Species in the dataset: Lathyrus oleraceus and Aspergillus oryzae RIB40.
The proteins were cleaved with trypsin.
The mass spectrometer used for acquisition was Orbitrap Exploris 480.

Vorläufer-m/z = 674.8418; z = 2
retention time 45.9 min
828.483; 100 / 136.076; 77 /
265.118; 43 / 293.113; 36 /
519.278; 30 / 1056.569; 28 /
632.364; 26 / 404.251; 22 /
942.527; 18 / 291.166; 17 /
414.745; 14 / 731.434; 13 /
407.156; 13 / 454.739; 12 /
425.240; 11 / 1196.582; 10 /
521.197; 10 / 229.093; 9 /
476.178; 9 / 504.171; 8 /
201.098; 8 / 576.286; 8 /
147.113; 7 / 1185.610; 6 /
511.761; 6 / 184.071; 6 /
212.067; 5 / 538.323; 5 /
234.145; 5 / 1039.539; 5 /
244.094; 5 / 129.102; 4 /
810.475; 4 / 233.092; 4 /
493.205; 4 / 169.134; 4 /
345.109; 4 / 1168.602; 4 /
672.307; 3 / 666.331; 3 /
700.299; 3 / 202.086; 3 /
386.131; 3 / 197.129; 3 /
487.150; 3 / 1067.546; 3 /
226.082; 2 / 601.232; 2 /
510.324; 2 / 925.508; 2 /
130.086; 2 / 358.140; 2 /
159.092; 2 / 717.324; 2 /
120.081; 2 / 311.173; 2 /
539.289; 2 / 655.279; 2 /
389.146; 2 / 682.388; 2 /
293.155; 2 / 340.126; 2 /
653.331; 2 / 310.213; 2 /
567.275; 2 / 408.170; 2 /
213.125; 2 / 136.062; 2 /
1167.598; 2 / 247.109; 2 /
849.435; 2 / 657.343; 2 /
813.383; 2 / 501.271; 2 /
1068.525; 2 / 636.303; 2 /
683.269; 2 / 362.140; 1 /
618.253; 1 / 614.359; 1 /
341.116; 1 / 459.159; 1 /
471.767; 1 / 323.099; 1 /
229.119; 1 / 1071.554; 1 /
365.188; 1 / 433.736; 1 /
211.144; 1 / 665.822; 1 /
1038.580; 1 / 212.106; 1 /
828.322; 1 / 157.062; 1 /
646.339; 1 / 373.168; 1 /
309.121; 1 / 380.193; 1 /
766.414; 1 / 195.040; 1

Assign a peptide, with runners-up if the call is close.
YENNPVIDIGSK
Confidence: 99%
Alternative assignments: none close

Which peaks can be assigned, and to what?
129.102 y_1-H2O
130.086 y_1-NH3
136.076 Imm-Y
147.113 y_1
169.134 internal-PV-CO
197.129 internal-PV
201.098 internal-NN-CO
226.082 internal-EN-H2O
229.093 internal-NN
229.119 internal-ID
234.145 y_2
244.094 internal-EN
265.118 a_2
291.166 y_3
293.113 b_2
310.213 internal-PVI
311.173 internal-NPV
389.146 b_3-H2O
404.251 y_4
407.156 b_3
414.745 y_8(2+)
425.240 internal-PVID
471.767 y_9(2+)
493.205 a_4
501.271 y_5-H2O
504.171 b_4-NH3
519.278 y_5
521.197 b_4
538.323 internal-PVIDI
601.232 b_5-NH3
618.253 b_5
632.364 y_6
666.331 prec-NH3(2+)
700.299 b_6-NH3
717.324 b_6
731.434 y_7
810.475 y_8-H2O
813.383 b_7-NH3
828.483 y_8
925.508 y_9-NH3
942.527 y_9
1039.539 y_10-NH3
1056.569 y_10
1167.598 y_11-H2O
1185.610 y_11

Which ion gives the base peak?
m/z 828.483 is identified as y_8, representing the last 8 residues (PVIDIGSK), charge 1+.